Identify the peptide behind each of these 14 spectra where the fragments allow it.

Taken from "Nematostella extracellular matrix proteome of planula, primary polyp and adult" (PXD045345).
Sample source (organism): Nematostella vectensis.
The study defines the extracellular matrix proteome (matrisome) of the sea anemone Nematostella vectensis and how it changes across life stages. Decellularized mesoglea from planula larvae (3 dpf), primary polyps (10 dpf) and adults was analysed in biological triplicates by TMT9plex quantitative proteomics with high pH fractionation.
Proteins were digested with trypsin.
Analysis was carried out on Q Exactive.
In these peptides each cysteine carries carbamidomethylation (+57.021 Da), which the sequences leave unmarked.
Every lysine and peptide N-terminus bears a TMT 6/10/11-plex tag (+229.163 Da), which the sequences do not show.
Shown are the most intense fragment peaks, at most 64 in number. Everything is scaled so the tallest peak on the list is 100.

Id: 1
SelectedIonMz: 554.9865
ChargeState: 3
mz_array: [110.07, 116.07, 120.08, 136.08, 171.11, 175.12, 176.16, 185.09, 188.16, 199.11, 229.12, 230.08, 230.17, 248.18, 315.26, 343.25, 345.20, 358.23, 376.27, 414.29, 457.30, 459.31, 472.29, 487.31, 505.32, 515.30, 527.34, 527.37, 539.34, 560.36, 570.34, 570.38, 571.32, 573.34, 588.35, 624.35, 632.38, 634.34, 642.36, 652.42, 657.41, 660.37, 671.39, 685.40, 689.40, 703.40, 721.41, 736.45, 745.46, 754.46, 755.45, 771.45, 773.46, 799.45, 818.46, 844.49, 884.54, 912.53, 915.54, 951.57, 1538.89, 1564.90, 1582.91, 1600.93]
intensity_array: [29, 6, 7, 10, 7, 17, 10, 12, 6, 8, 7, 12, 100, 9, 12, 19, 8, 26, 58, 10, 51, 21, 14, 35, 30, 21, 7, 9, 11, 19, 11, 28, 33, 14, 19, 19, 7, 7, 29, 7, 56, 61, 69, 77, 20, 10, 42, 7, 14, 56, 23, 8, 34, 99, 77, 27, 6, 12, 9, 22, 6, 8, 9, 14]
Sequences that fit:
- EITSLAPPTM(+15.99)K selected as M+1 (confidence 95%)
Order taken from the database: E1-I2, T9-M10
Ion assignments: tag ion at 230.17, y1 at 376.27, y2-64 at 459.31, b2 at 472.29, y3-64 at 560.36, b3 at 573.34, y3 at 624.35, a4 at 632.38, b4-18 at 642.36, y4-64 at 657.41, b4 at 660.37, y4-18 at 703.40, y4 at 721.41, a5 at 745.46, y5-64 at 754.46, b5-18 at 755.45, b5 at 773.46, y5 at 818.46, b6 at 844.49

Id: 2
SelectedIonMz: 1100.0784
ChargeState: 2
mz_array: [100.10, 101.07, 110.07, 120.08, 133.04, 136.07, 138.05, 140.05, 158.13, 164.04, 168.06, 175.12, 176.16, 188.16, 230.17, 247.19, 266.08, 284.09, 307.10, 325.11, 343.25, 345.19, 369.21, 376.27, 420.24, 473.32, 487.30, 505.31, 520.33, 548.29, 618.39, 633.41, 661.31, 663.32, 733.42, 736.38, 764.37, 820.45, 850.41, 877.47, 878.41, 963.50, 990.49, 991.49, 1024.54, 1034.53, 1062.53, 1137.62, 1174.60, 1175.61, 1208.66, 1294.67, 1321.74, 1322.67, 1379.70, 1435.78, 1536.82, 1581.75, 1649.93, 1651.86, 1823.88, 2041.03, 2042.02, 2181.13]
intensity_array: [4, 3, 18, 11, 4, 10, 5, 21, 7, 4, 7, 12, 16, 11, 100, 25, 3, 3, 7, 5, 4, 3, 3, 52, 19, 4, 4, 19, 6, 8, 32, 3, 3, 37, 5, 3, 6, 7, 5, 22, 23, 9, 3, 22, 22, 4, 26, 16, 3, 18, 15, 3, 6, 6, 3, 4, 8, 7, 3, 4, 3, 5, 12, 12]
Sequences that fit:
- W(+3.99)QDTNLALFGSDIEK (confidence 90%)
Taxon: Nematostella vectensis
Order taken from the database: none
Ion assignments: imm Q at 101.07, imm F at 120.08, tag ion at 230.17, y1 at 376.27, b1 at 420.24, y2-18 at 487.30, y2 at 505.31, b2 at 548.29, y3 at 618.39, b3 at 663.32, y4 at 733.42, a4 at 736.38, b4 at 764.37, y5 at 820.45, a5 at 850.41, y6 at 877.47, b5 at 878.41, a6 at 963.50, b6 at 991.49, y7 at 1024.54, a7 at 1034.53, b7 at 1062.53, y8 at 1137.62, b8 at 1175.61, y9 at 1208.66, y10 at 1321.74, b9 at 1322.67, b10 at 1379.70, y11 at 1435.78, y12 at 1536.82, b12 at 1581.75, y13 at 1651.86, b14 at 1823.88

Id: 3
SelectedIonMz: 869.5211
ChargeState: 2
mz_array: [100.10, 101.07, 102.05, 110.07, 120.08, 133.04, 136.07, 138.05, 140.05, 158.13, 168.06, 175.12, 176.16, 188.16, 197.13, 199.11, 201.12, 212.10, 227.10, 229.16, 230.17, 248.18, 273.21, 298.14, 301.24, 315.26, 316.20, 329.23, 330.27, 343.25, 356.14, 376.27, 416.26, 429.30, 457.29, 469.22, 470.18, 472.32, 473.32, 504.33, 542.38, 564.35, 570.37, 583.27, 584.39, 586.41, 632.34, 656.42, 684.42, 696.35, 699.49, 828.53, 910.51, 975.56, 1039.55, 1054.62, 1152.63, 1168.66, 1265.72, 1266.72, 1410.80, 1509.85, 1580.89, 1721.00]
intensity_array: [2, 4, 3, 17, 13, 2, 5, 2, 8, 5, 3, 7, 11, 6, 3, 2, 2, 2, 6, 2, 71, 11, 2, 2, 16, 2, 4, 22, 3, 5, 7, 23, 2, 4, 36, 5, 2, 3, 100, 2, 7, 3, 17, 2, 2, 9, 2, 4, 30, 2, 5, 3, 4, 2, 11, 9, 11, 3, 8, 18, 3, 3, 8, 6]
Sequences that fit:
- VQINPEELLPK (confidence 99%)
Taxon: Nematostella vectensis
Order taken from the database: P5-E6
Ion assignments: imm Q at 101.07, imm E at 102.05, PE-28 internal at 199.11, NP internal at 212.10, PE internal at 227.10, tag ion at 230.17, a1 at 301.24, b1 at 329.23, PEE internal at 356.14, y1 at 376.27, a2 at 429.30, b2 at 457.29, PEEL internal at 469.22, NPEE internal at 470.18, y2 at 473.32, a3 at 542.38, b3 at 570.37, y3 at 586.41, a4 at 656.42, b4 at 684.42, y4 at 699.49, y5 at 828.53, b6 at 910.51, b7 at 1039.55, y7 at 1054.62, b8 at 1152.63, y8 at 1168.66, b9 at 1265.72

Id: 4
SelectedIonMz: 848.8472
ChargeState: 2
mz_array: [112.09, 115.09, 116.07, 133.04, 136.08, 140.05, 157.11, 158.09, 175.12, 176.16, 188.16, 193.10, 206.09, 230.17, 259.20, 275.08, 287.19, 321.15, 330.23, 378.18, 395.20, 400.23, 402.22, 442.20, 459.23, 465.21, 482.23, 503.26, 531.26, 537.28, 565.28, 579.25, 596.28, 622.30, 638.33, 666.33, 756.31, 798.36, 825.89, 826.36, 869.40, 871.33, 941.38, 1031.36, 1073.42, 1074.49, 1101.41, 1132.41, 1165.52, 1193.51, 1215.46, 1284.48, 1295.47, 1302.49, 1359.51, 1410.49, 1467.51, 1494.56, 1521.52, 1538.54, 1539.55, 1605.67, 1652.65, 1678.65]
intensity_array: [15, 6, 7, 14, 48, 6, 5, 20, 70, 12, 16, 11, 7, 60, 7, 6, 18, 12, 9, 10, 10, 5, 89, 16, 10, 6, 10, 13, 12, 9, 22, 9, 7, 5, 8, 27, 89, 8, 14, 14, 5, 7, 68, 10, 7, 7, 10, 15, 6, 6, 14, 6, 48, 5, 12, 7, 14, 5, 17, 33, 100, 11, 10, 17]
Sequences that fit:
- GDYTCDCNSGYR (confidence 99%)
Taxon: Nematostella vectensis
Order taken from the database: none
Ion assignments: imm R-17 at 112.09, imm C(cam) at 133.04, imm Y at 136.08, y1-18 at 157.11, y1-17 at 158.09, y1 at 175.12, tag ion at 230.17, a1 at 259.20, CN internal at 275.08, b1 at 287.19, y2-17 at 321.15, y3-17 at 378.18, y3 at 395.20, b2 at 402.22, y4-17 at 465.21, y4 at 482.23, a3 at 537.28, b3 at 565.28, y5-17 at 579.25, y5 at 596.28, a4 at 638.33, b4 at 666.33, y6 at 756.31, a5 at 798.36, b5 at 826.36, y7 at 871.33, b6 at 941.38, y8 at 1031.36, a7 at 1073.42, b7 at 1101.41, y9 at 1132.41, b8 at 1215.46, b9-18 at 1284.48, y10 at 1295.47, b9 at 1302.49, b10 at 1359.51, y11 at 1410.49

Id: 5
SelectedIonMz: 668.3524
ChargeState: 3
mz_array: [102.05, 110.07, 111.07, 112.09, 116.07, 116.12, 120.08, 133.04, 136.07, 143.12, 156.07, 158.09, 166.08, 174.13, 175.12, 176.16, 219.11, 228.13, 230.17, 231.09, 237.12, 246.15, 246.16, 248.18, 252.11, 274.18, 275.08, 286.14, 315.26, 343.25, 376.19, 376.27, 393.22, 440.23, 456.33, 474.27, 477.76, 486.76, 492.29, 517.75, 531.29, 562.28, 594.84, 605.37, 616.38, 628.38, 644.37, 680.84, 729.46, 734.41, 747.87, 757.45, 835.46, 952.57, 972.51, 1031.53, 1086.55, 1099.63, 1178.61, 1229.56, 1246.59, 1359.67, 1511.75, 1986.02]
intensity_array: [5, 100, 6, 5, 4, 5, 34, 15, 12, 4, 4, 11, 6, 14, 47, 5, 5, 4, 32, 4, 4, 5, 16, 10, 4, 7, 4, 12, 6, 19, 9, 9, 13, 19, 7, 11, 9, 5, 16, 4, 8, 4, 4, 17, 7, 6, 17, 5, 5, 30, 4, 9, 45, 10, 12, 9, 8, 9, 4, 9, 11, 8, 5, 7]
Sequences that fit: no reliable match

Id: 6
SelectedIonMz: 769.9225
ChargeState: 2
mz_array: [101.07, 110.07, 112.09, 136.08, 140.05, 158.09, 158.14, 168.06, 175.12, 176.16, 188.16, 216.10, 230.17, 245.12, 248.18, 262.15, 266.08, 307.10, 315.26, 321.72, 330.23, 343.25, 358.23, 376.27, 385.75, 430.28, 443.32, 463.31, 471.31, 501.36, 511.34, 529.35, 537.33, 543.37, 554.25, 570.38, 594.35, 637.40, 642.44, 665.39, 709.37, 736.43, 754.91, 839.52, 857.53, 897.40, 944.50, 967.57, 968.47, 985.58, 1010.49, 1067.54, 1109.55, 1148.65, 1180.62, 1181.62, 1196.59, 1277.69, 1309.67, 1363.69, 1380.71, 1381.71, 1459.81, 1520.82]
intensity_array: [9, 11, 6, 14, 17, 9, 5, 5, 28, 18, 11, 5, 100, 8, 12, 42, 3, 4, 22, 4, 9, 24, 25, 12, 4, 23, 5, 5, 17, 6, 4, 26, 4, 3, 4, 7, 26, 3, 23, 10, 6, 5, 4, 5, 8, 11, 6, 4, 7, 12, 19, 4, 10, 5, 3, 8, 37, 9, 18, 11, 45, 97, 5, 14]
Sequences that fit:
- QIVCVDMSK selected as M+1 (confidence 80%)
Ion assignments: imm Q at 101.07, tag ion at 230.17, a1 at 330.23, b1 at 358.23, y1 at 376.27, a2 at 443.32, y2 at 463.31, b2 at 471.31, b3 at 570.38, y3 at 594.35, y4 at 709.37, b6 at 944.50, y6 at 968.47, y7 at 1067.54, y8 at 1180.62, y8 iso1 at 1181.62

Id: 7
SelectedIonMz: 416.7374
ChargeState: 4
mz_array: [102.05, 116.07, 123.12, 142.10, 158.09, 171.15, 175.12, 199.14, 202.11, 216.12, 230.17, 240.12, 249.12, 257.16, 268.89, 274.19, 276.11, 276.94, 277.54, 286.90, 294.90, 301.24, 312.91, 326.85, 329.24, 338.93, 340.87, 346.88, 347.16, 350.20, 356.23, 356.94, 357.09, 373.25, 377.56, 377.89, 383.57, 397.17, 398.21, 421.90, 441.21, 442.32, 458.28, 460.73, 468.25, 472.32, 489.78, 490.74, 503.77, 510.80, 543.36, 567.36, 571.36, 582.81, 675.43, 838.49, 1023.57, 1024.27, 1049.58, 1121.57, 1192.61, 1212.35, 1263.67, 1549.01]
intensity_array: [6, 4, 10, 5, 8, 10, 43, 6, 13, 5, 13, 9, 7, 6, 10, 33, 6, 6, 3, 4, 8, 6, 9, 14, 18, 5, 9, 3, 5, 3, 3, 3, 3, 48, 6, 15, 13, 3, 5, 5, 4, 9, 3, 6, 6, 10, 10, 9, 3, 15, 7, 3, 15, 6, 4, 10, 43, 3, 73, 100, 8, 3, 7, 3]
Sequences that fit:
- VLEIVNADAVVVR and a calcium ion in place of two protons (+37.947 Da), position not fixed by the fragments (confidence 90%)
Taxon: Nematostella vectensis
Ion assignments: imm E at 102.05, y1-17 at 158.09, VV-28 internal at 171.15, y1 at 175.12, VV internal at 199.14, tag ion at 230.17, y2-17 at 257.16, y2 at 274.19, a1 at 301.24, b1 at 329.24, y3-17 at 356.23, y3 at 373.25, y8^2+ at 441.21, b2 at 442.32, y4 at 472.32, y9^2+ at 490.74, y5 at 543.36, b3 at 571.36, b8 at 1121.57, b9 at 1192.61

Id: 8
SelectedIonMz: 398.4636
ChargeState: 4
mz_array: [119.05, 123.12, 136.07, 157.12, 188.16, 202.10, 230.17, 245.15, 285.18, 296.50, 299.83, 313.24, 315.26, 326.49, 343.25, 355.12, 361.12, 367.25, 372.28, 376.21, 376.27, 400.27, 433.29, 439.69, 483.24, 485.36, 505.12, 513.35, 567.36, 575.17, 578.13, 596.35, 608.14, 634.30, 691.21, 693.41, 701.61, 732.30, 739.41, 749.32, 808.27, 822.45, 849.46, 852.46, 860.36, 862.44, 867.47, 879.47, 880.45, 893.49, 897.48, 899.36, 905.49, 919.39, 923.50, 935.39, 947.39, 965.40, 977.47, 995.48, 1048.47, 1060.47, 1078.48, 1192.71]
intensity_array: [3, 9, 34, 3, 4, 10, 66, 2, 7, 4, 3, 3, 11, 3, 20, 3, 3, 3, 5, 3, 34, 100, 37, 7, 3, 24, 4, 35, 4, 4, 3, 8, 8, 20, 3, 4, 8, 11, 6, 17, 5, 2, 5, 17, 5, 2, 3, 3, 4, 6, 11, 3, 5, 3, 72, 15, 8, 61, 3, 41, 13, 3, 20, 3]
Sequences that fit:
- IGLLSEDYGK plus a calcium ion in place of two protons (+37.947 Da), site not determined (confidence 90%)
Taxon: Nematostella vectensis
Ion assignments: imm Y at 136.07, tag ion at 230.17, a1 at 315.26, b1 at 343.25, a2 at 372.28, y1 at 376.27, b2 at 400.27, y2 at 433.29, y5^2+ at 439.69, a3 at 485.36, b3 at 513.35, y3 at 596.35, y4-17 at 732.30, y4 at 749.32, y5-18 at 860.36, y6-18 at 947.39, y6 at 965.40, b7-18 at 977.47, b7 at 995.48, y7-18 at 1060.47, y7 at 1078.48

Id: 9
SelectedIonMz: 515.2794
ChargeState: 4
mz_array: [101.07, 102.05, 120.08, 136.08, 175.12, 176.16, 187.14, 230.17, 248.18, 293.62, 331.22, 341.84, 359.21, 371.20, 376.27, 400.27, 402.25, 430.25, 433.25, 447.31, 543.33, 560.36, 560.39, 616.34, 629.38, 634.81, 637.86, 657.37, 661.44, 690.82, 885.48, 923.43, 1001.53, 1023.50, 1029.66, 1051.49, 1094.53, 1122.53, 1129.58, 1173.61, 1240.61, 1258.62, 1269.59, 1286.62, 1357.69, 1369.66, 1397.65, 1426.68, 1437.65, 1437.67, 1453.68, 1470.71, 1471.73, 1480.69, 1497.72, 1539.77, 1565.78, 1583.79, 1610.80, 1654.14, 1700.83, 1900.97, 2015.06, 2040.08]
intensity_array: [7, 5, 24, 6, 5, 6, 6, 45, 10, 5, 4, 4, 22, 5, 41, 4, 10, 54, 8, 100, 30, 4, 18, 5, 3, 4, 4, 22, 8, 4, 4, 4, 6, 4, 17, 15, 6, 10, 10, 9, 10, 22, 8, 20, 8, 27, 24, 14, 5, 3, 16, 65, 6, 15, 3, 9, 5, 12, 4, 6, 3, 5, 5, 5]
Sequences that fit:
- EAINVEQAFQTIAK + a calcium ion in place of two protons (+37.947 Da) (site open) (confidence 90%)
Taxon: Nematostella vectensis
Ion assignments: imm Q at 101.07, imm E at 102.05, imm F at 120.08, tag ion at 230.17, a1 at 331.22, b1 at 359.21, y1 at 376.27, a2 at 402.25, b2 at 430.25, y2 at 447.31, b3 at 543.33, y3 at 560.39, a4 at 629.38, b4 at 657.37, y4 at 661.44, b6 at 923.43, a7 at 1023.50, b7 at 1051.49, a8 at 1094.53, b8 at 1122.53, b9 at 1269.59, a10 at 1369.66, b10 at 1397.65, b11-18 at 1480.69

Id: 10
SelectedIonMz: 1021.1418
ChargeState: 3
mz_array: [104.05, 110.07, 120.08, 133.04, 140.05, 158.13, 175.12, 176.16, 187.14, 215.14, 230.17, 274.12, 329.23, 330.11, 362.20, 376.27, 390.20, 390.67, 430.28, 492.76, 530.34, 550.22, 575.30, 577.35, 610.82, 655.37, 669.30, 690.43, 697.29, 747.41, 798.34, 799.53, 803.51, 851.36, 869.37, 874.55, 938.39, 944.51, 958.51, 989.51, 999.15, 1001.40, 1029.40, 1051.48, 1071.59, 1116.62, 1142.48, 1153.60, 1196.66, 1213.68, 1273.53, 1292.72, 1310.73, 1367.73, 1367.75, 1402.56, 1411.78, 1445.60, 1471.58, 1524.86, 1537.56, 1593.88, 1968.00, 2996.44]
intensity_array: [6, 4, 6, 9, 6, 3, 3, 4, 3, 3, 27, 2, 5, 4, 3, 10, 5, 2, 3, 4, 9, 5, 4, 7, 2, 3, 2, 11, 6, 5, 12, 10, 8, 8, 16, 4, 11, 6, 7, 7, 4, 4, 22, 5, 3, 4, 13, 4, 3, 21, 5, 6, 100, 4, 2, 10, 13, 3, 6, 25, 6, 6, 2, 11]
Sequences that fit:
- HFTTLEICMLGADSAMEGSSVGFESR (confidence 60%)
Ion assignments: imm M at 104.05, imm H at 110.07, imm F at 120.08, imm C(cam) at 133.04, y1 at 175.12, b6 at 958.51, b7 at 1071.59

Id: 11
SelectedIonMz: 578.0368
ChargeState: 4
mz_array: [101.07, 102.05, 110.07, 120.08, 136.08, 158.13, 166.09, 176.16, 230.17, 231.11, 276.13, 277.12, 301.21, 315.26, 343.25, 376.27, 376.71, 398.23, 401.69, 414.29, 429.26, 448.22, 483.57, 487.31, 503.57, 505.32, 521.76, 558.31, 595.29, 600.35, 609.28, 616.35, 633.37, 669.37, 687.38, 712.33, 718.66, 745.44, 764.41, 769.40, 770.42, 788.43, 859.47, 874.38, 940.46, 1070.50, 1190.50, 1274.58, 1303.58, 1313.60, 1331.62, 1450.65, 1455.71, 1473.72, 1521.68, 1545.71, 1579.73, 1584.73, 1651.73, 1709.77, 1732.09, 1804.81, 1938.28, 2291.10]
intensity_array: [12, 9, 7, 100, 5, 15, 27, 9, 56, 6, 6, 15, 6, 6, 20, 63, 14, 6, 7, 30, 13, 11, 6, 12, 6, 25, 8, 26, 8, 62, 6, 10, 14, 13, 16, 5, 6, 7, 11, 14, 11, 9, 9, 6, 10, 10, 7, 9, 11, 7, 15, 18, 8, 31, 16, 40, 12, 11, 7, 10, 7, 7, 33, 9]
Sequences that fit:
- LAADSTAFLLCDMQEK, carrying a calcium ion in place of two protons (+37.947 Da) at an undetermined site (confidence 90%)
Taxon: Nematostella vectensis
Ion assignments: imm Q at 101.07, imm E at 102.05, imm F at 120.08, tag ion at 230.17, a1 at 315.26, b1 at 343.25, y1 at 376.27, b2 at 414.29, y2-18 at 487.31, y2 at 505.32, b4 at 600.35, y3-17 at 616.35, y3 at 633.37, b5-18 at 669.37, b5 at 687.38, y4 at 764.41, b6-18 at 770.42, b6 at 788.43, b7 at 859.47, y7 at 1190.50, y8 at 1303.58, y9 at 1450.65, y10 at 1521.68, b12 at 1545.71, y12 at 1709.77, b14 at 1804.81

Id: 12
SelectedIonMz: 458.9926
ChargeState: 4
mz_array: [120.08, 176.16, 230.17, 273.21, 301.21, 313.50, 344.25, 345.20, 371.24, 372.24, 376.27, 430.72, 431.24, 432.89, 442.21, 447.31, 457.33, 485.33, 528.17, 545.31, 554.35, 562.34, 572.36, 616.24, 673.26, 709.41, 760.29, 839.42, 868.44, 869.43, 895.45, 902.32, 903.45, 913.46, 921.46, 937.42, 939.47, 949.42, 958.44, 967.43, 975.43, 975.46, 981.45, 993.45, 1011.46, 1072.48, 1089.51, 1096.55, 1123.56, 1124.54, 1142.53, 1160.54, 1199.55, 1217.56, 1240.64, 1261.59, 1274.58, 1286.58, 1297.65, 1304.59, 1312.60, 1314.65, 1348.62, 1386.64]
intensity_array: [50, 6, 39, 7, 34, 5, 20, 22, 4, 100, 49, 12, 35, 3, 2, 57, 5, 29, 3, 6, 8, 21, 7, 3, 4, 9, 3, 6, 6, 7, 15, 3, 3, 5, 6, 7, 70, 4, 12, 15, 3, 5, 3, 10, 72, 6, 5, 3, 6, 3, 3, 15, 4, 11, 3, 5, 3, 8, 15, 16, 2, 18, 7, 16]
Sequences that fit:
- AALSTANDIFDAK with a calcium ion in place of two protons (+37.947 Da); the site is not settled (confidence 90%)
Taxon: Nematostella vectensis
Ion assignments: imm F at 120.08, tag ion at 230.17, a1 at 273.21, b1 at 301.21, a2 at 344.25, b2 at 372.24, y1 at 376.27, y2 at 447.31, a3 at 457.33, b3 at 485.33, ND(+37.95)IF internal at 528.17, y3-17 at 545.31, b4-18 at 554.35, y3 at 562.34, b4 at 572.36, y4 at 709.41, y6-17 at 958.44, y6 at 975.46, b8-18 at 993.45, b8 at 1011.46, y7-17 at 1072.48, y7 at 1089.51, a9 at 1096.55, b9 at 1124.54, y8-18 at 1142.53, y8 at 1160.54, y9 at 1261.59, y10 at 1348.62, b11 at 1386.64

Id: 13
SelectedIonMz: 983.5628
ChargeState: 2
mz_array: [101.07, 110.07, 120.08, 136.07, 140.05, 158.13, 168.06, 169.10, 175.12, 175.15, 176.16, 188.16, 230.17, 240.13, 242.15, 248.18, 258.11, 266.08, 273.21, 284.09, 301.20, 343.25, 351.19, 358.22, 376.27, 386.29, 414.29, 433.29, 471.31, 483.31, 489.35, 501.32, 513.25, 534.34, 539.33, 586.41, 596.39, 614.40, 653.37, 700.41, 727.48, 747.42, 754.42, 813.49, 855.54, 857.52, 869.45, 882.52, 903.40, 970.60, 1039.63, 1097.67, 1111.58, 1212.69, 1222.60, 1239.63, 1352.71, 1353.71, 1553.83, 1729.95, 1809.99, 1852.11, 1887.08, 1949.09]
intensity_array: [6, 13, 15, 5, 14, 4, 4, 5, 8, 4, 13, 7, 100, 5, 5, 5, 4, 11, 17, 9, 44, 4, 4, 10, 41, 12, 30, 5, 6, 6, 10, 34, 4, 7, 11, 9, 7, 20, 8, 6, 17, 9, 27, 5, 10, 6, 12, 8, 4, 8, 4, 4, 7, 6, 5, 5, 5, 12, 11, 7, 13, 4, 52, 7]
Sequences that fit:
- AISILQEIDTNYK (confidence 99%)
Taxon: Nematostella vectensis
Order taken from the database: E7-I8
Ion assignments: imm Q at 101.07, imm Y at 136.07, tag ion at 230.17, LQ internal at 242.15, QE internal at 258.11, a1 at 273.21, b1 at 301.20, y1 at 376.27, a2 at 386.29, b2 at 414.29, b3-18 at 483.31, b3 at 501.32, y2 at 539.33, a4 at 586.41, b4-18 at 596.39, b4 at 614.40, y3 at 653.37, b5 at 727.48, y4 at 754.42, b6 at 855.54, y5 at 869.45, b8 at 1097.67, y7 at 1111.58, b9 at 1212.69, y8-17 at 1222.60, y8 at 1239.63, y9 at 1352.71

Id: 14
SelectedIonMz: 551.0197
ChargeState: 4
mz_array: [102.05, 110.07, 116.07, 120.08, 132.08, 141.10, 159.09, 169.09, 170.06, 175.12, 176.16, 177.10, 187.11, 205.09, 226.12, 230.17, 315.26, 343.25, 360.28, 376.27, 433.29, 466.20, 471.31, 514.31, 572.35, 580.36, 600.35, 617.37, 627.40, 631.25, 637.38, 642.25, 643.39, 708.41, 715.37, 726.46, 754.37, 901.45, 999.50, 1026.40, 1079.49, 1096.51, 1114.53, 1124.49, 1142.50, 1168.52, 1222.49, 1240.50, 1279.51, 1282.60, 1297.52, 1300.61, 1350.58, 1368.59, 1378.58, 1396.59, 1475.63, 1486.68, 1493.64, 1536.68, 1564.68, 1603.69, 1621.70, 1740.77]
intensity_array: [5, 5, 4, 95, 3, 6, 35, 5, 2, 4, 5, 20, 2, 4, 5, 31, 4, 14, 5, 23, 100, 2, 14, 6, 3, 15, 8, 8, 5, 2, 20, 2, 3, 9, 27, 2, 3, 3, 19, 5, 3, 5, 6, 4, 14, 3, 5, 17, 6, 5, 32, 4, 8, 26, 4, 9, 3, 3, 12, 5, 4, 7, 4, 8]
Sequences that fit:
- LQEDWWDGVPAGFGK with a calcium ion in place of two protons (+37.947 Da); the site is not settled (confidence 90%)
Taxon: Nematostella vectensis
Ion assignments: imm E at 102.05, imm F at 120.08, PA-28 internal at 141.10, imm W at 159.09, PA internal at 169.09, GF-28 internal at 177.10, GF internal at 205.09, PAG internal at 226.12, tag ion at 230.17, a1 at 315.26, b1 at 343.25, y1 at 376.27, y2 at 433.29, b2 at 471.31, a3 at 572.35, y3 at 580.36, b3 at 600.35, y4 at 637.38, y5 at 708.41, b4 at 715.37, b5 at 901.45, y9-18 at 1096.51, y9 at 1114.53, b7-18 at 1222.49, b7 at 1240.50, b8-18 at 1279.51, y10-18 at 1282.60, b8 at 1297.52, y10 at 1300.61, a9 at 1368.59, b9-18 at 1378.58, b9 at 1396.59, b10-18 at 1475.63, y11 at 1486.68, b10 at 1493.64, a11 at 1536.68, b11 at 1564.68, b12-18 at 1603.69, b12 at 1621.70